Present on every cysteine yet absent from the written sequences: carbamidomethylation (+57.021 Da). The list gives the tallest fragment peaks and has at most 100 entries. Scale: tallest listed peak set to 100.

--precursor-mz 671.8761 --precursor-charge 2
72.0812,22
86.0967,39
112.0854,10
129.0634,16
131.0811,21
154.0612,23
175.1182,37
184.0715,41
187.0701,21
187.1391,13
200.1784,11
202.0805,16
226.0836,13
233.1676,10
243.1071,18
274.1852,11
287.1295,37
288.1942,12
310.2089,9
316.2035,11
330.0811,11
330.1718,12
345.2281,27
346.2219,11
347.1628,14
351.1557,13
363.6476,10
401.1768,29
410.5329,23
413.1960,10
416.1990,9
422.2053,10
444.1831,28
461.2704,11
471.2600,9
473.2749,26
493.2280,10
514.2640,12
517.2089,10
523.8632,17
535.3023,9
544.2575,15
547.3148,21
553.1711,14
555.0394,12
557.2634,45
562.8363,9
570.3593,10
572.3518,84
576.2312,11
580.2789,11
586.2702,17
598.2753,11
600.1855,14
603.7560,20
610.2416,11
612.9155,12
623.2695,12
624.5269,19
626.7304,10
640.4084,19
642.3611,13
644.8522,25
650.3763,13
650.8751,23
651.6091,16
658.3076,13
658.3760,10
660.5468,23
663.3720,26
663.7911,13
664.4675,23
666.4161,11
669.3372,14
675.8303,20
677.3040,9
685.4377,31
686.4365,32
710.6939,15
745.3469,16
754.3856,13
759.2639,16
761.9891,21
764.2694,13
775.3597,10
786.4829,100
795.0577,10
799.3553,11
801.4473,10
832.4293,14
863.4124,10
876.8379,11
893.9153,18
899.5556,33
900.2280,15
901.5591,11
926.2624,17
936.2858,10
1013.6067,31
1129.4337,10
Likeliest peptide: [Carbamyl]-SAQNLTIVQAVR (confidence 90%)
Modified residues: carbamylation on the N-terminus | Chemical formula: C56H99N19O19 | Theoretical neutral mass: 1341.7365 Da | Precursor mass error: +0.9 ppm | Intensity explained: 35% | Backbone bonds with an ion: 10 of 11 | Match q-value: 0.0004 | Protein match: 2-oxoisovalerate dehydrogenase (pdhB1, I3R8Q7) | Position in protein: 2-13 | Order not shown by the fragments: S1-A2
Interpreted peaks: 175.12 y(1)+, 274.19 y(2)+, 345.23 y(3)+, 473.27 y(4)+, 572.35 y(5)+, 685.44 y(6)+, 786.48 y(7)+, 899.56 y(8)+, 1013.61 y(9)+, 202.08 b(2)+, 444.18 b(4)+, 557.26 b(5)+, 658.31 b(6)+, 184.07 b(2)-H2O+, 754.39 b(7)-NH3+, 663.37 parent-NH3++, 72.08 immonium V, 86.10 immonium L/I, 112.09 immonium R-NH3

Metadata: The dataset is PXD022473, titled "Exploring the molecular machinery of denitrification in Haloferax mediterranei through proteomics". Species of origin: Haloferax mediterranei ATCC 33500. Experimental condition: strain: R-4 (ATCC 33500); material: membrane fraction (detergent micelles); genotype: wild type; treatment: anaerobic with 50 mM nitrate (denitrifying); time: 6 days anaerobic incubation; medium: 20% salt water with 0.5% yeast extract; extract: Triton X-100 solubilised membrane proteins; method: reversed-phase peptide LC, positive ESI QTOF, Auto MS/MS. The proteins underwent trypsin digestion. Which fragmentation method? CID.